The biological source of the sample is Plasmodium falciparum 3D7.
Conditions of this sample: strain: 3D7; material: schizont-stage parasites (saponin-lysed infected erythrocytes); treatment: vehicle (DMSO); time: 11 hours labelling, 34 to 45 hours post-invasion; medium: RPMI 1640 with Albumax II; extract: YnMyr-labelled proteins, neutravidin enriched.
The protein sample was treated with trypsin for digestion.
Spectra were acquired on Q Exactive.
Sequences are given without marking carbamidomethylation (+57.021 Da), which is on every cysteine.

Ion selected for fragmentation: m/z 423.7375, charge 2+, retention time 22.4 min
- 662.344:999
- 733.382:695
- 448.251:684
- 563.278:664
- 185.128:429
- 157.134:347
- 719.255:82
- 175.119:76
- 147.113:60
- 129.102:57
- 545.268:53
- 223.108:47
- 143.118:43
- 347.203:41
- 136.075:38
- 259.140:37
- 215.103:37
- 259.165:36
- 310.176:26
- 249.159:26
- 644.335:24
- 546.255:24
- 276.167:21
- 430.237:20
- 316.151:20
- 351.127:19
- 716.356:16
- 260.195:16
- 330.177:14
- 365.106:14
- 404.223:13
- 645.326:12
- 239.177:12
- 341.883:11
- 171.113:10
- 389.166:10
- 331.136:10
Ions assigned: y6 = 662.344; y7 = 733.382; y4 = 448.251; y5 = 563.278; b2 = 185.128; a2 = 157.134; y1 = 175.119; y5-H2O = 545.268; AV-CO internal = 143.118; y3 = 347.203; y2-NH3 = 259.140; VD internal = 215.103; y6-H2O = 644.335; y5-NH3 = 546.255; y2 = 276.167; y4-H2O = 430.237; VDT internal = 316.151; y7-NH3 = 716.356; y3-NH3 = 330.177; y6-NH3 = 645.326; AV internal = 171.113; DTAT internal = 389.166
Likeliest peptide: IAVDTATR, 0.99
PTMs: none
Elemental formula: C35H63N11O13
Calculated mass: 845.4607 Da
Mass error: -0.3 ppm
Matched intensity: 90%
Bonds covered: 7 of 7
From protein: Rhoptry neck protein 5 (PF3D7_0817700, C0H4V4)
Taxon: Plasmodium falciparum
Measured neutral mass: 845.460 Da